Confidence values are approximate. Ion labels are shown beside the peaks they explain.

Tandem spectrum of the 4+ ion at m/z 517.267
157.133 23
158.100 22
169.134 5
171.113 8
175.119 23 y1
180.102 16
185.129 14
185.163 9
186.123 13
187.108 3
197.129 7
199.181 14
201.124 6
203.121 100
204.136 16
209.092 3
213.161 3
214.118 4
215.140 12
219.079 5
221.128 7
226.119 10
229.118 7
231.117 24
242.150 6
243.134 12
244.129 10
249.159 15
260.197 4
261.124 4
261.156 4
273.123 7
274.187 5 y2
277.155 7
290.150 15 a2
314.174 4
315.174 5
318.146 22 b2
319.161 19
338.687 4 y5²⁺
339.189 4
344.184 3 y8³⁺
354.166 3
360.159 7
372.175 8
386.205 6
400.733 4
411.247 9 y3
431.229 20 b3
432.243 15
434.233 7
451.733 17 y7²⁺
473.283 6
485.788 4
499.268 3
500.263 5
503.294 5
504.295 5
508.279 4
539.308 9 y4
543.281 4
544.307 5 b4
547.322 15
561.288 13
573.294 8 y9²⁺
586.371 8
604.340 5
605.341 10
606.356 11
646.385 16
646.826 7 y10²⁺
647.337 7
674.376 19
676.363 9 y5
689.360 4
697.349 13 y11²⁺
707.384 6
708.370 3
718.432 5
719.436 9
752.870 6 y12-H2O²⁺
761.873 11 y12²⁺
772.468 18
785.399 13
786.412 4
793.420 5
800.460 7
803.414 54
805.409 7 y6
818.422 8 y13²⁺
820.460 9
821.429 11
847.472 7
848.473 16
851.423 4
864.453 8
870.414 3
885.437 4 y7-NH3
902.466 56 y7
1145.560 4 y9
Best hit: (+57.02)-PYLIETFDKPEHQHVR 70%
Precursor neutral mass: 2065.039 Da

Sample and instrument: Taxonomy: Cupriavidus metallidurans CH34. The sample: medium: Tris-buffered mineral salt medium with sodium gluconate. The protease here was trypsin. MS2 spectra: HCD, acquired on Orbitrap Exploris 480.